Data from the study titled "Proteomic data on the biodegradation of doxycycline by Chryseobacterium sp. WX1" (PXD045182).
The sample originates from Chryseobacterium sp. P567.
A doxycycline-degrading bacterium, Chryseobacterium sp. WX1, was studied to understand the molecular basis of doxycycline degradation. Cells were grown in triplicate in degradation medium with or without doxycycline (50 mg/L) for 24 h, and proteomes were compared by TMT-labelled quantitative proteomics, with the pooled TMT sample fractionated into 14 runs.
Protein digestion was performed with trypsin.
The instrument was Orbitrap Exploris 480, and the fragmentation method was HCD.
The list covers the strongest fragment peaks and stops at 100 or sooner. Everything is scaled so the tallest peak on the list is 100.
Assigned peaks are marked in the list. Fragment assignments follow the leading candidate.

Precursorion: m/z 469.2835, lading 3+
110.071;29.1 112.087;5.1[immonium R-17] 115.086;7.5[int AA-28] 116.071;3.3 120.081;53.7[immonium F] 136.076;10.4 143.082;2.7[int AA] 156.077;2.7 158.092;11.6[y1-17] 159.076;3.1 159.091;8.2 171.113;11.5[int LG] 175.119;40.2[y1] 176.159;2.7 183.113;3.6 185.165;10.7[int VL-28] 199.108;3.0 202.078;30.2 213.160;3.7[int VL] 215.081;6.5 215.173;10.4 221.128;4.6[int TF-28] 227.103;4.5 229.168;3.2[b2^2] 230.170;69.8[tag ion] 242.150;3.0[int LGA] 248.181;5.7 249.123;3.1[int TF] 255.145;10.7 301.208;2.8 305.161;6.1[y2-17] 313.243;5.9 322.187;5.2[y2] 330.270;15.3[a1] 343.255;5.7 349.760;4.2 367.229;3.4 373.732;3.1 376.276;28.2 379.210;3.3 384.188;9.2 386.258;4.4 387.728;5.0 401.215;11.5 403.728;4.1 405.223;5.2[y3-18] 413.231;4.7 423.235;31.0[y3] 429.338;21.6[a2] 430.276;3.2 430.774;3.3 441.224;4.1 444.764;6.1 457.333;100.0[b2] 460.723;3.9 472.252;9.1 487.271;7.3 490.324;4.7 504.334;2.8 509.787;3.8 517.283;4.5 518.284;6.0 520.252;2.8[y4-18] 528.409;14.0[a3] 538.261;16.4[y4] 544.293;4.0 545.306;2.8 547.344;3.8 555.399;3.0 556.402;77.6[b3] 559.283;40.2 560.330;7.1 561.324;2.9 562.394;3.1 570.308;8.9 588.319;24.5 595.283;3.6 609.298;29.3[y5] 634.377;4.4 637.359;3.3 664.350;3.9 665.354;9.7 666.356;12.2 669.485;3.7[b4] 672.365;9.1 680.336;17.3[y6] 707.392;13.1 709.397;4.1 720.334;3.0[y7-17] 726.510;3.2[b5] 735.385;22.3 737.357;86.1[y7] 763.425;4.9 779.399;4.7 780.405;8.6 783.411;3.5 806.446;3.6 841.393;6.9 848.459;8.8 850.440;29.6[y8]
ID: K(+229.16)VVLGAADTFR, 98%
Chemical formula: C61[13C]4H109N16[15N]O17 | Precursor error: -0.4 ppm | Cleavages seen: 9 of 10 | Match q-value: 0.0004 | Observed mass: 1404.829 Da